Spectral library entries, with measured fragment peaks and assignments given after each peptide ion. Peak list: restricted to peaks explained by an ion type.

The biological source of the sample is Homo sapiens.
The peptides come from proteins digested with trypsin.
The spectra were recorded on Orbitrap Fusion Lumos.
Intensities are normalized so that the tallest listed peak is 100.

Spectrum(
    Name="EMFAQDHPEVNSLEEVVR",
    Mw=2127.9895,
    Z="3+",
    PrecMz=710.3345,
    peak_list=[(1270.660,100,"y11"),(1173.618,17,"y10"),(1067.426,12,"b9-H2O"),(1044.558,11,"y9"),(945.498,30,"y8"),(934.957,50,"y16++"),(926.440,9,"y16-NH3++"),(861.427,53,"y15++"),(852.917,11,"y15-NH3++"),(831.456,25,"y7"),(817.400,20,"y14-NH3++"),(816.893,11,"y14-H2O++"),(744.423,17,"y6"),(704.861,11,"y12++ iso1"),(704.363,10,"y12++"),(695.356,9,"y12-H2O++"),(631.340,68,"y5"),(502.298,31,"y4"),(452.188,16,"internal-AQDH"),(390.148,23,"b3-H2O"),(373.255,15,"y3"),(261.090,20,"b2"),(253.092,13,"internal-DH"),(233.095,57,"a2"),(175.118,17,"y1")]
)
Conf.: near certain, 99%

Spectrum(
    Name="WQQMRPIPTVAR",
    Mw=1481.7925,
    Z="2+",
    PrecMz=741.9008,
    peak_list=[(1308.685,52,"b11"),(1280.688,25,"a11"),(1151.635,50,"y10-NH3"),(1023.576,23,"y9-NH3"),(940.478,24,"b7"),(912.483,15,"a7"),(753.461,81,"y7"),(733.386,65,"precursor-NH3++"),(732.893,23,"precursor-H2O++"),(730.342,20,"b5"),(543.323,27,"y5"),(526.296,17,"y5-NH3"),(443.203,15,"b3"),(315.144,35,"b2"),(175.118,100,"y1"),(159.091,48,"imm(W)")]
)
Conf.: near certain, 99%

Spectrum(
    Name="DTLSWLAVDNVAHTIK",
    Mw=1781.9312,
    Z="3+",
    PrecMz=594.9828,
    peak_list=[(1180.676,41,"y11"),(1067.583,100,"y10"),(996.543,53,"y9"),(897.480,73,"y8"),(782.452,27,"y7"),(668.400,28,"y6"),(569.347,35,"y5"),(387.202,46,"internal-LSW"),(369.190,28,"internal-LSW-H2O"),(312.155,51,"b3-H2O"),(217.081,51,"b2"),(189.086,54,"a2"),(159.092,56,"imm(W)")]
)
Conf.: near certain, 99%